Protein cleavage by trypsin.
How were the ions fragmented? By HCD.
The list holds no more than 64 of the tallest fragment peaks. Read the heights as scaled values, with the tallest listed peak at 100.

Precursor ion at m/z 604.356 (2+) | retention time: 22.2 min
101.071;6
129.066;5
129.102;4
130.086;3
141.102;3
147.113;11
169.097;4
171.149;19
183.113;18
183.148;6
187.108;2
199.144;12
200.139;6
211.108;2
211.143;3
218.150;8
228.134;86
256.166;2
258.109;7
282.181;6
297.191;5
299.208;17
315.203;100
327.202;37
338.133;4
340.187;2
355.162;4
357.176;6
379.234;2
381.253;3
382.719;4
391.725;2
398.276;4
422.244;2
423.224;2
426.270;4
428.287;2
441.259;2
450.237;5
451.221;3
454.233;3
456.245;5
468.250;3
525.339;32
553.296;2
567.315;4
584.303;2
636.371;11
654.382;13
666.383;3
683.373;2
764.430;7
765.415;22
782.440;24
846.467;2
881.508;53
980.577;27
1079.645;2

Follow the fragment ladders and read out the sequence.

Precursor m/z = 604.356, charge = 2+, neutral mass = 1206.697 Da.

With water plus a proton (19.018) as the starting point, the y ladder from the C-terminus reads:
y1 147.113: +128.095 = K
y2 218.150: +71.037 = A
y3 315.203: +97.053 = P
y4 428.287: +113.084 = L/I
y5 525.339: +97.052 = P
y6 654.382: +129.043 = E
y7 782.440: +128.058 = Q
y8 881.508: +99.068 = V
y9 980.577: +99.069 = V
y10 1079.645: +99.068 = V
What remains between the final y ion and the whole peptide (MH+)? 128.06 = perhaps Q, or A + G (order unknown)

b-ion ladder, read starting at the N-terminus, from a single proton (1.007):
b(n) 129.066: +128.059 = perhaps Q, or A + G (order unknown)
b(n) 228.134: +99.068 = V
b(n) 327.202: +99.068 = V
b(n) 426.270: +99.068 = V
b(n) 683.373: +257.103 = perhaps A + W, or E + Q (order unknown)

That gives (128.059 Da)VVVQEPLPAK; these steps do not settle the rest. L stands for leucine or isoleucine, which have the same mass.

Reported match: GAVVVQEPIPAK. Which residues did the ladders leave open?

Gap 128.059 -> GA (128.059)
Peptide mass: 1206.697 Da (calculated).

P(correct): 99%
Peak identities: 101.071 is a2; 129.066 is b2; 129.102 is y1-H2O; 130.086 is y1-NH3; 141.102 is PA-CO internal; 147.113 is y1; 169.097 is PA internal; 171.149 is VV-CO internal; 183.148 is PI-CO internal; 199.144 is VV internal; 200.139 is a3; 211.143 is PI internal; 218.150 is y2; 228.134 is b3; 258.109 is QE internal; 282.181 is IPA internal; 297.191 is y3-H2O; 299.208 is a4; 315.203 is y3; 327.202 is b4; 340.187 is EPI internal; 355.162 is QEP internal; 357.176 is VQE internal; 379.234 is PIPA internal; 382.719 is y7-H2O++; 391.725 is y7++; 398.276 is a5; 426.270 is b5; 428.287 is y4; 441.259 is y8++; 454.233 is VQEP internal; 456.245 is VVQE internal; 525.339 is y5; 636.371 is y6-H2O; 654.382 is y6; 683.373 is b7; 764.430 is y7-H2O; 765.415 is y7-NH3; 782.440 is y7; 881.508 is y8; 980.577 is y9; 1079.645 is y10